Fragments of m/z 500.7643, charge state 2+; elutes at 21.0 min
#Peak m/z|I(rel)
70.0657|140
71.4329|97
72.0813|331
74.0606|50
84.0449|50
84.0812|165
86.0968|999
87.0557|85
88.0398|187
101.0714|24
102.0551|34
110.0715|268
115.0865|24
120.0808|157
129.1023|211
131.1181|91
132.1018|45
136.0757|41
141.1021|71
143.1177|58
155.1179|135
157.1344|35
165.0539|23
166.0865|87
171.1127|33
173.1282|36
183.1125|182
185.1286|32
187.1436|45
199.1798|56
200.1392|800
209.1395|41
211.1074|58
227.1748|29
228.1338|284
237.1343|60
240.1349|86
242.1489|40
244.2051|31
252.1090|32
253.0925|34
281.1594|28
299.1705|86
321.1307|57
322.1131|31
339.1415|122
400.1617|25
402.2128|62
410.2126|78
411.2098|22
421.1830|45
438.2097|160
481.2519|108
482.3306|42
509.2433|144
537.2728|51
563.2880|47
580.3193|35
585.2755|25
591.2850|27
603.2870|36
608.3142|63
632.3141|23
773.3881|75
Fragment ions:
* 86.0968 = immonium L/I
* 200.1392 = a2
* 72.0813 = immonium V
* 228.1338 = b2
* 110.0715 = immonium H
* 438.2097 = int VSNH
* 120.0808 = immonium F
* 339.1415 = int SNH
* 166.0865 = y1
* 299.1705 = b3
* 87.0557 = a1
* 773.3881 = y7
* 402.2128 = y3
* 237.1343 = int HV
* 143.1177 = int AV-CO
* 211.1074 = b2-NH3
* 321.1307 = int SNH-H2O
* 209.1395 = int HV-CO
* 603.2870 = y5
* 157.1344 = int LA-CO
* 171.1127 = int AV
* 185.1286 = int LA
* 252.1090 = int NH
* 281.1594 = b3-H2O
* 585.2755 = y5-H2O
Proposed sequence: NLAVSNHVF - 95%
Mods: none; Elemental formula: C45H69N13O13; Precursor error: +0.3 ppm; Backbone bonds with an ion: 5 of 8; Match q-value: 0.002; Neutral mass: 999.514 Da; Residues the ladder does not order: N1-L2, S5-N6, H7-V8

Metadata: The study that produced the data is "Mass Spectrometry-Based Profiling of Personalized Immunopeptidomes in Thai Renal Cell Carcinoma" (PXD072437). Source species: Homo sapiens. Tissue pulverised and lysed; HLA class I complexes immunopurified with W6/32 antibody on Protein G; peptides eluted in 10% acetic acid; offline RP-HPLC into 11 pooled fractions; nano LC-MS/MS on Q Exactive, label-free. The sample: material: kidney tumour tissue; clinical group: renal cell carcinoma; extract: HLA class I immunopeptides (W6/32 immunoprecipitation); fraction: 3. Digestion enzyme: none used. MS instrument: Q Exactive HF.